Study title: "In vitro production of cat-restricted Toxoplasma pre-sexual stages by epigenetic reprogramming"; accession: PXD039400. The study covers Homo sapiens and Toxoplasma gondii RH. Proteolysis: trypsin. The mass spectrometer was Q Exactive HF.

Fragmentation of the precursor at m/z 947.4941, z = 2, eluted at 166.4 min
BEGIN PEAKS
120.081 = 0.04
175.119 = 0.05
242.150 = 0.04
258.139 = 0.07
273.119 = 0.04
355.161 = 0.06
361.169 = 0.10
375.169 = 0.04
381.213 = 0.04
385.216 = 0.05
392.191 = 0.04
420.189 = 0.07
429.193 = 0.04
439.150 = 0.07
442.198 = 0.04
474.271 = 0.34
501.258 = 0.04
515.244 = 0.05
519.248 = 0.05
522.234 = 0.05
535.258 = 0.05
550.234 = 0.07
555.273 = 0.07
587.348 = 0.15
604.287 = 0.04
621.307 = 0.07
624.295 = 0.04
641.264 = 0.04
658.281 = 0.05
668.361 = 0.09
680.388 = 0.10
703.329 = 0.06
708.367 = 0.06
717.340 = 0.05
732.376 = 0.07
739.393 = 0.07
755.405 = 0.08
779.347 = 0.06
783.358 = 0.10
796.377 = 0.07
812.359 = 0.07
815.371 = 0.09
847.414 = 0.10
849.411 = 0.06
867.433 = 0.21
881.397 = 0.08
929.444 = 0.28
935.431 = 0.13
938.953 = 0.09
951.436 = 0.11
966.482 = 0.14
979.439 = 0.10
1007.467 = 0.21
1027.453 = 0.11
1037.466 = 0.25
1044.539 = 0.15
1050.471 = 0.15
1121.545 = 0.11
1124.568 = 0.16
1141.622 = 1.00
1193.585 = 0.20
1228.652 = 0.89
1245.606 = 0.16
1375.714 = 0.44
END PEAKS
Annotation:
y4	474.271
y5	587.348
y10	1141.622
y11	1228.652
y12	1375.714
b3	258.139
b5	519.248
b9	979.439
y3-H2O	385.216
y10-NH3	1124.568
b4-NH3	355.161
precursor-NH3++	938.953
int. SAN	273.119
int. PEQSL	555.273
int. PEQSLI	668.361
F immonium	120.081
Potential peptides:
#1 VSANFFSPEQSLIAQQK [0.90]
Modifications: none; Calculated monoisotopic mass: 1892.9632 Da; Intensity explained: 46%; Cleavages seen: 7 of 16; Observed mass: 1892.974 Da; Residues the ladder does not order: V1-A3, N4-F5, P8-E9, Q10-L12, A14-K17